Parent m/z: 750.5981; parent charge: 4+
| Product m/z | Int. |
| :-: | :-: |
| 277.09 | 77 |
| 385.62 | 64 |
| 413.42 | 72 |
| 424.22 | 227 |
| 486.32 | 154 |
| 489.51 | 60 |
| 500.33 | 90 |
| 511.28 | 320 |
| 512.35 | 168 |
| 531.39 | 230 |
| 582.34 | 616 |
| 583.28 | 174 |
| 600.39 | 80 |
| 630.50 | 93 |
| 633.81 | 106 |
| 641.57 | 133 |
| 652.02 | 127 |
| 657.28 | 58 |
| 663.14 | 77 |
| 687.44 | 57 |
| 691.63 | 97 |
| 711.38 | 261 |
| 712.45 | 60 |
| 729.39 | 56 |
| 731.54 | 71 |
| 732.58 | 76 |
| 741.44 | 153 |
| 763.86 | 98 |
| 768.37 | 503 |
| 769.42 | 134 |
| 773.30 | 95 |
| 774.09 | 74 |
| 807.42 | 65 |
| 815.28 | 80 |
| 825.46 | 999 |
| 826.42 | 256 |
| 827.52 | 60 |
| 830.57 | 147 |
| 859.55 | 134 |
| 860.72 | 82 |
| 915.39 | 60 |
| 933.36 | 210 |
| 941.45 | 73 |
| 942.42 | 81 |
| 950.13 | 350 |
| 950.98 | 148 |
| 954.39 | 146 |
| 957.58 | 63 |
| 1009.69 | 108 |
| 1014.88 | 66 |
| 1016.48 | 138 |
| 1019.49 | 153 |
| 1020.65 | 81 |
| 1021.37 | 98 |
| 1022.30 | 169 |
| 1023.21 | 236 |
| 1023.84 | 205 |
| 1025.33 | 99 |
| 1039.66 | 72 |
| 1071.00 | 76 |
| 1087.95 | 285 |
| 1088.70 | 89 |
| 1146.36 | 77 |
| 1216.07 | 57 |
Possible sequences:
1. ITFDTSDDEHHGILLGFFEGGEASGYGK, strong, 90%
Modifications: none
Precursor error: +0.4 ppm
Bond coverage: 8 of 27
Protein's organism: Cutibacterium granulosum
Peak assignments: 413.42: y9 2+, 424.22: y4, 511.28: y5, 582.34: y6, 583.28: y6 isotope, 633.81: b17 3+, 711.38: y7, 712.45: y7 isotope, 763.86: b21 3+, 768.37: y8, 769.42: y8 isotope, 807.42: y9-H2O, 825.46: y9, 826.42: y9 isotope, 830.57: b23 3+, 859.55: b24 3+, 950.13: b17 2+, 954.39: y10, 1023.84: b18 2+, 1087.95: b19 2+

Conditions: The material is from Cutibacterium granulosum DSM 20700. Proteins were subjected to digestion with trypsin. Instrument: Orbitrap Fusion Lumos (fragmentation by CID). The fragment scans are low resolution (about ±0.5 m/z).